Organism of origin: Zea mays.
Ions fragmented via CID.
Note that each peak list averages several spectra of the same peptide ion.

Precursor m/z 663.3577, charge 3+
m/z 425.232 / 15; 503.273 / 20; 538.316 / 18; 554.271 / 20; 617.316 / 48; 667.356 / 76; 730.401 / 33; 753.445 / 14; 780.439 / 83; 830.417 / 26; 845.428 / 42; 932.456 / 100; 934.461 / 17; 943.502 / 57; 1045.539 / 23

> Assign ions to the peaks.
y4 = 503.273; y5 +N = 617.316; y6 +L = 730.401; y7 +D = 845.428; y8 +S = 932.456; y9 +L = 1045.539; b5 = 538.316; b6 +E = 667.356; b7 +L = 780.439; b8 +Y = 943.502; internal PDLV = 425.232; internal PDLVE = 554.271

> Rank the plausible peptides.
LPDLVELYLSDLNLENK
Estimated confidence: confident